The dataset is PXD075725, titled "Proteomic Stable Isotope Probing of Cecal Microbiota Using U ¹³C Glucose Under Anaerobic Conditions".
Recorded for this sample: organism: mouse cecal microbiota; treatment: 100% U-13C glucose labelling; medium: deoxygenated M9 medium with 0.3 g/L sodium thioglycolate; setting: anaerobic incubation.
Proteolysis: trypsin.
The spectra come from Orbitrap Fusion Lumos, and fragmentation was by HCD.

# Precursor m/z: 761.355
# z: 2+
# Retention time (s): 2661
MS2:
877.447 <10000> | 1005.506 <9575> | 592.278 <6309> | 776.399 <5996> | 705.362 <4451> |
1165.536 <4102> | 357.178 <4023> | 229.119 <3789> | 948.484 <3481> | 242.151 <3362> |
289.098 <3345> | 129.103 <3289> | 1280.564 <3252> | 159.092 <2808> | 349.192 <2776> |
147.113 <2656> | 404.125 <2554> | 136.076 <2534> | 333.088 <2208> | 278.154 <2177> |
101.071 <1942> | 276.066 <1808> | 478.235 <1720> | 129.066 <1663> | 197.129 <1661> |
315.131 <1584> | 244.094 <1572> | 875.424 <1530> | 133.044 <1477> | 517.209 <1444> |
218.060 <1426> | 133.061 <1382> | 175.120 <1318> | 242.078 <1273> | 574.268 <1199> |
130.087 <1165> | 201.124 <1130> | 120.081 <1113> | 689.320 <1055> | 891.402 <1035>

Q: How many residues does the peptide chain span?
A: 15 amino acid residues.

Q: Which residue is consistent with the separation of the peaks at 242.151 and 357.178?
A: Gap: 115.027 | Match: aspartate (D) | Residue mass: 115.027

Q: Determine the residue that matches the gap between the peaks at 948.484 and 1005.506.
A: The observed gap, 57.022, agrees with the residue mass of glycine (G), 57.021.

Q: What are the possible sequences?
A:
1. GALDC(cam)GATAINEAMK - confident

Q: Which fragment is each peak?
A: 147.113 (y1); 278.154 (y2); 349.192 (y3); 478.235 (y4); 592.278 (y5); 705.362 (y6); 776.399 (y7); 877.447 (y8); 948.484 (y9); 1005.506 (y10); 1165.536 (y11); 1280.564 (y12); 129.066 (b2); 242.151 (b3); 357.178 (b4); 517.209 (b5); 129.103 (y1-H2O); 130.087 (y1-NH3); 574.268 (y5-H2O); 101.071 (a2); 201.124 (internal LD-CO); 218.060 (internal C(cam)G); 229.119 (internal LD); 244.094 (internal NE); 276.066 (internal DC(cam)); 289.098 (internal C(cam)GA); 315.131 (internal NEA); 333.088 (internal DC(cam)G); 404.125 (internal DC(cam)GA); 133.044 (C(cam) immonium)

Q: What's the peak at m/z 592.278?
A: The peak at m/z 592.278 comes from y5, that is, the last 5 residues (NEAMK), charge 1+.

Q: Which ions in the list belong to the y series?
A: y1, y2, y3, y4, y5, y6, y7, y8, y9, y10, y11 and y12.